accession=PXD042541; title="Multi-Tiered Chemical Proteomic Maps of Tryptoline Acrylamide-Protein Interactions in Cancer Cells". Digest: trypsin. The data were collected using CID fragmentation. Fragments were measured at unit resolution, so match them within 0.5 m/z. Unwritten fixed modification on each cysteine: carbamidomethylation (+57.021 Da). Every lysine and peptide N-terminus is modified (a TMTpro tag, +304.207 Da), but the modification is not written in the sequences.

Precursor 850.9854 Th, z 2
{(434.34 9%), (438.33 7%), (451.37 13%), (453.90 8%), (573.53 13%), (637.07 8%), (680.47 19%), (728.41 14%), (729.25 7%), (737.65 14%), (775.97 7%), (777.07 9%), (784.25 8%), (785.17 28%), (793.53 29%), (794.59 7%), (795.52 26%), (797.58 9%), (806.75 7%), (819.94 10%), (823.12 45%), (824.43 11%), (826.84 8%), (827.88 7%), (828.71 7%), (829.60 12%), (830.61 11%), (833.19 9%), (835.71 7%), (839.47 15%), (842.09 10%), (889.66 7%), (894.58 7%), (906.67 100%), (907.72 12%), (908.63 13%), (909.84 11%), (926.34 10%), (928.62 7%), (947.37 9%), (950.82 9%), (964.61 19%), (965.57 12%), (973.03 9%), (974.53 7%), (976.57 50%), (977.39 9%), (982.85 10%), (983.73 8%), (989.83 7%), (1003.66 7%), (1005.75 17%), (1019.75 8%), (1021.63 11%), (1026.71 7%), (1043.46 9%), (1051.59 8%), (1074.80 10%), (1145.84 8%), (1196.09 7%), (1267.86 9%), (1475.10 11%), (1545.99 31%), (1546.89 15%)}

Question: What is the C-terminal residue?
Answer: Residue: histidine (H).

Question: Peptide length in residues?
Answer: 13 residues.

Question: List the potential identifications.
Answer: EFVLLPAASELAH
Match probability: 99%

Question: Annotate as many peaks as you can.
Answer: b1 at 434.34, y4-H2O at 451.37, b3 at 680.47, b4 at 793.53, b4 isotope at 794.59, y8 at 795.52, precursor-H2O++ at 842.09, b5-NH3 at 889.66, b5 at 906.67, b5 isotope at 907.72, y9 at 908.63, y10 at 1021.63, b7 at 1074.80, b8 at 1145.84, y12 at 1267.86, b12 at 1545.99, b12 isotope at 1546.89

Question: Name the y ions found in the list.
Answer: y8, y9, y10 and y12.

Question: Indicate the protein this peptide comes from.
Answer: Serine/threonine-protein kinase D2 (PRKD2, Q9BZL6), residues 56 to 68.